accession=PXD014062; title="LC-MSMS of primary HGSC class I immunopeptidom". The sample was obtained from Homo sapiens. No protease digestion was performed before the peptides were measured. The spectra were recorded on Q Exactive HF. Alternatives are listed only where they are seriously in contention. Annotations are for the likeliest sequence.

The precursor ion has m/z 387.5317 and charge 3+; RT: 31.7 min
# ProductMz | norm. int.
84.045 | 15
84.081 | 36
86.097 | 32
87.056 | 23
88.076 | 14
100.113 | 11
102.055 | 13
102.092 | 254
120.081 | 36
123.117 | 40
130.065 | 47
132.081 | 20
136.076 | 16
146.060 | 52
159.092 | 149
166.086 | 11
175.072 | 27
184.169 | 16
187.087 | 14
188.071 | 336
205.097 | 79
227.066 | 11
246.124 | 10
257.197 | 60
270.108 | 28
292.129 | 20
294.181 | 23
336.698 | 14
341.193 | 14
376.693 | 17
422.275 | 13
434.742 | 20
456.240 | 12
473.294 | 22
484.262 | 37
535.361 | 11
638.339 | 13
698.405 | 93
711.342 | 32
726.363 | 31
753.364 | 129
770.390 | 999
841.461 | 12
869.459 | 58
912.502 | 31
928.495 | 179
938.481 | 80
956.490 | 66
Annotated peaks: y1 (205.097), y2 (292.129), b7 (770.390), b8 (869.459), b9 (956.490), y1-18 (187.087), b4-17 (484.262), b6-17 (638.339), b7-17 (753.364), b7-18^2 (376.693), b9-18 (938.481), a8 (841.461), a9 (928.495), internal PGD (270.108), immonium W (159.092)
Proposed sequence: RSRTPGDVSW (0.90)
PTMs: none
Mass error: -0.1 ppm
Cleavages seen: 3 of 9
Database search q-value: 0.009
Protein match: Mucin-16 (MUC16, Q8WXI7)
Location: 5610-5619
Organism: Homo sapiens
Precursor neutral mass: 1159.573 Da